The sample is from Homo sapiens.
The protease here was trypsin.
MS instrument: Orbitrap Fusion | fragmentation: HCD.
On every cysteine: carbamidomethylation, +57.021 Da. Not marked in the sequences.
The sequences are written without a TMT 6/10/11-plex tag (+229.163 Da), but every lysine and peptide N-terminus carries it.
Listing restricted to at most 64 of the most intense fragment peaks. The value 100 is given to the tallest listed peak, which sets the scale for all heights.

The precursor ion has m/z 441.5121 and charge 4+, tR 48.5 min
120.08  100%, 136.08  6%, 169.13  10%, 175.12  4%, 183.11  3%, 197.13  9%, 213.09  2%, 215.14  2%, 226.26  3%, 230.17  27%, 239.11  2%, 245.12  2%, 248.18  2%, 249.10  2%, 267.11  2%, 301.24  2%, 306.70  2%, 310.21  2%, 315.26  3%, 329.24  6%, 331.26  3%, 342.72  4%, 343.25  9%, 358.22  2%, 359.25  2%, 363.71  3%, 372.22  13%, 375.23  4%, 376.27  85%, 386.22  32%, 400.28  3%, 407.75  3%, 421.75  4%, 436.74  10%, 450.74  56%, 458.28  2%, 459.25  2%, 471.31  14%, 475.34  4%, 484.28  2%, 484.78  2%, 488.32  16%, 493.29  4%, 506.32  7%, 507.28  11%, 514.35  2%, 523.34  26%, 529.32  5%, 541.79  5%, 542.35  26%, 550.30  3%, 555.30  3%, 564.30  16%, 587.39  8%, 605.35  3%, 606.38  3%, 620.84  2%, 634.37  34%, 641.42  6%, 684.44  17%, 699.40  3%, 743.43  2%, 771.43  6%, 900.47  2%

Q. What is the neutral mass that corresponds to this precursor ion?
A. In daltons, 1762.019, from (m/z − 1.00728) × 4.

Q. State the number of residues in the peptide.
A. Residue count: 10.

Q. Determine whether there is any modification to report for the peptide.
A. No.

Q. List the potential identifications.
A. LYQHEINLFK [0.99]

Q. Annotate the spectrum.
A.
m/z 120.08: imm. F
m/z 376.27: y(1)
m/z 450.74: b(5)++
m/z 634.37: b(3)
m/z 386.22: b(4)++
m/z 230.17: tag ion
m/z 523.34: y(2)
m/z 564.30: b(7)++
m/z 507.28: b(6)++
m/z 343.25: b(1)
m/z 506.32: b(2)
m/z 771.43: b(4)
m/z 136.08: imm. Y
m/z 606.38: a(3)
m/z 315.26: a(1)
m/z 555.30: b(7)-H2O++
m/z 900.47: b(5)
m/z 267.11: int HE
m/z 743.43: a(4)
m/z 620.84: b(8)++
m/z 249.10: int HE-H2O
m/z 359.25: y(1)-NH3
m/z 239.11: int HE-CO

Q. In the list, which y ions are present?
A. y1 and y2.

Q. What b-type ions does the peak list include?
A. b1, b2, b3, b4, b5, b6, b7 and b8.

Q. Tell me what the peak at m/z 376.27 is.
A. The peak at m/z 376.27 comes from y(1), that is, the last residue (K), charge 1+.

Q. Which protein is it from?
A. CCAAT/enhancer-binding protein zeta (CEBPZ, Q03701), residues 212 to 221.